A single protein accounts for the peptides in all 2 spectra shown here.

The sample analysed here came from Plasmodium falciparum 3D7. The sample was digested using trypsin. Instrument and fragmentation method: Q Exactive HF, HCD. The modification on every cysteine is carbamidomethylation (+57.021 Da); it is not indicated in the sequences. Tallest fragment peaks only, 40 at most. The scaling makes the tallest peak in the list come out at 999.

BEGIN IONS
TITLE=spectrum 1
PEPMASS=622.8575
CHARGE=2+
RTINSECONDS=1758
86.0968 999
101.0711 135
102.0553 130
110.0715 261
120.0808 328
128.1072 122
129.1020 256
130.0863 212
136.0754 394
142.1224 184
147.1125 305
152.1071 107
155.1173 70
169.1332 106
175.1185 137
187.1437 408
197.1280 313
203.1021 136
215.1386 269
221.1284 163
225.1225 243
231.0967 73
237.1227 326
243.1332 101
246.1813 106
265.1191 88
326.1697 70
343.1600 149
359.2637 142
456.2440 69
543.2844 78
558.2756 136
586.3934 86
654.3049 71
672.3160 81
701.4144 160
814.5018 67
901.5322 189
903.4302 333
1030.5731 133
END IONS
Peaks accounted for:
| m/z | ion |
|---|---|
| 147.1125 | y1 +K |
| 246.1813 | y2 +V |
| 359.2637 | y3 +L |
| 586.3934 | y5 +NI |
| 701.4144 | y6 +D |
| 814.5018 | y7 +I |
| 901.5322 | y8 +S |
| 1030.5731 | y9 +E |
| 215.1386 | b2 +LT |
| 129.1020 | y1-H2O |
| 130.0863 | y1-NH3 |
| 197.1280 | b2-H2O |
| 326.1697 | b3-H2O |
| 187.1437 | a2 |
| 203.1021 | int TE-CO |
| 231.0967 | int TE |
| 343.1600 | int IDN |
| 456.2440 | int IDNI |
| 86.0968 | imm(L/I) |
| 102.0553 | imm(E) |
First choice: LTESIDNILVK, probability 0.99

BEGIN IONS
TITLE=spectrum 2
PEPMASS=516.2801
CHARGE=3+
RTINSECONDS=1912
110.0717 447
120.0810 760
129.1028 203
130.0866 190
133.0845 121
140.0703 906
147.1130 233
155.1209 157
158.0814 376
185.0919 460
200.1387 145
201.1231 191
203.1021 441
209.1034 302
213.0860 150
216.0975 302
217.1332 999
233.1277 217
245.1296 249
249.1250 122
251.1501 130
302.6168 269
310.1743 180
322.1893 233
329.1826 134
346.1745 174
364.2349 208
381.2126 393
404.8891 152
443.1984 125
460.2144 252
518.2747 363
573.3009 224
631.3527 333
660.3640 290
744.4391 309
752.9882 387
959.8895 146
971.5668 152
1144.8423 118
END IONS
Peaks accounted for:
| m/z | ion |
|---|---|
| 147.1130 | y1 +K |
| 310.1743 | y2 +Y |
| 381.2126 | y3 +A |
| 518.2747 | y4 +H |
| 631.3527 | y5 +I |
| 744.4391 | y6 +L |
| 971.5668 | y8 +NI |
| 129.1028 | y1-H2O |
| 130.0866 | y1-NH3 |
| 213.0860 | b2-H2O |
| 203.1021 | a2 |
| 322.1893 | int IHA |
| 329.1826 | int TNI |
| 346.1745 | int TPF |
| 364.2349 | int LIH |
| 573.3009 | int PFTNI |
| 110.0717 | imm(H) |
| 120.0810 | imm(F) |
First choice: ETPFTNILIHAYK, probability 0.99

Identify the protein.
Serine-repeat antigen protein 5 (SERA5, Q9TY95).

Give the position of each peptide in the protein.
ETPFTNILIHAYK (303-315), LTESIDNILVK (404-414).

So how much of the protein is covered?
Sequence coverage: 24/997 residues, 2%.